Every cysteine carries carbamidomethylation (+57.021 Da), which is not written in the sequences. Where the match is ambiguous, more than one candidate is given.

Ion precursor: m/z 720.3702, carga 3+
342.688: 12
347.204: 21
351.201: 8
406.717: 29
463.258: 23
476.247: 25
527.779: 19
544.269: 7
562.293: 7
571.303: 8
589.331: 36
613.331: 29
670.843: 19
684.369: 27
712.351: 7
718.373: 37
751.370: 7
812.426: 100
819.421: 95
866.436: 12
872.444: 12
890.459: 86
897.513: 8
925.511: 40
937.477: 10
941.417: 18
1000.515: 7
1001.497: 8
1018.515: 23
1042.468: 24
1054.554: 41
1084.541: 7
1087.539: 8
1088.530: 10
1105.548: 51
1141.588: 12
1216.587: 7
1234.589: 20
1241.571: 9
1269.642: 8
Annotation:
- y3+, 347.204
- y4+, 476.247
- y5+, 589.331
- y6+, 718.373
- y7+, 819.421
- y8+, 890.459
- y9+, 1018.515
- y10+, 1105.548
- y11+, 1234.589
- b5+, 613.331
- b6+, 684.369
- b6++, 342.688
- b7+, 812.426
- b7++, 406.717
- b8+, 925.511
- b8++, 463.258
- b9+, 1054.554
- b9++, 527.779
- b10+, 1141.588
- b11+, 1269.642
- b12++, 670.843
- y8-H2O+, 872.444
- y9-H2O+, 1000.515
- y9-NH3+, 1001.497
- y10-H2O+, 1087.539
- y10-NH3+, 1088.530
- y10-H2O++, 544.269
- y11-H2O+, 1216.587
- b10-H2O++, 562.293
- a8+, 897.513
Suggested sequence: VRDLEAQLESQATELETAR
Certainty: 0.99
PTMs: none; Molecular formula: C89H151N27O35; Monoisotopic mass: 2158.0866 Da; Share of listed intensity explained: 88%; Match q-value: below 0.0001; Precursor neutral mass: 2158.089 Da

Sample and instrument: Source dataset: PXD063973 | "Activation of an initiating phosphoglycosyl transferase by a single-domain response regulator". The biological material was derived from Myxococcus xanthus DK 1622. Experimental condition: strain: DK1622 background; material: cells. Digest: trypsin. MS2 spectra: HCD, acquired on Orbitrap Exploris 480.